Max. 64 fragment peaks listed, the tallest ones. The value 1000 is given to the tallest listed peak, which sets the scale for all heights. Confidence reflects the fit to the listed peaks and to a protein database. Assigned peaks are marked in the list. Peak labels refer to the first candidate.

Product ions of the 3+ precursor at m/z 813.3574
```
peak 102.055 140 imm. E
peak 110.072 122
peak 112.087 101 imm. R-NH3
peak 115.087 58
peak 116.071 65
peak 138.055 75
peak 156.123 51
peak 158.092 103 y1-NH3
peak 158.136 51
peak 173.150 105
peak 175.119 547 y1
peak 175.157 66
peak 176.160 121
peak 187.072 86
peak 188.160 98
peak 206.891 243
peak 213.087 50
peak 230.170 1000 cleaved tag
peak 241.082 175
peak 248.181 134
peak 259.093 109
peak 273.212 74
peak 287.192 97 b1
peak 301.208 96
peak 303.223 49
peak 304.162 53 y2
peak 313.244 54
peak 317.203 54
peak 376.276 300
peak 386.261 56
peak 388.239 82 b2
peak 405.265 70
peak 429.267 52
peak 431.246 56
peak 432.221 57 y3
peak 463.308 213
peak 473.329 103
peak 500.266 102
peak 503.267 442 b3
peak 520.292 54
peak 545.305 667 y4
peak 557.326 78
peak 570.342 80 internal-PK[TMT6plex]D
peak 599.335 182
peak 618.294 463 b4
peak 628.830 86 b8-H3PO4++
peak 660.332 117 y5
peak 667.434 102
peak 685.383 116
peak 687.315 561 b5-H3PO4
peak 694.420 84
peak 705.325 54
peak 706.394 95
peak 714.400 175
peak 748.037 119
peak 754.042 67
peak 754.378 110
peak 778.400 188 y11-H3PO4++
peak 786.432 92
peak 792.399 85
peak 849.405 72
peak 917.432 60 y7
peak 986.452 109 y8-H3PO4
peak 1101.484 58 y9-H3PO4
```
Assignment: [TMT6plex]-GTDDS[Phospho]PK[TMT6plex]DS[Phospho]QEDLQER 0.99
Chemical formula: C87[13C]8H156N24[15N]2O44P2
Share of listed intensity explained: 53%
Residues whose order the peaks leave open: S5-S9, Q10-E11

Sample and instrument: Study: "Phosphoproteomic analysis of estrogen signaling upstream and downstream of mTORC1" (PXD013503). In terms of species, the sample is from Homo sapiens. Sample details: strain: MCF-7; material: cells; mixed conditions: estrogen; estrogen plus rapamycin. Data acquired on Q Exactive.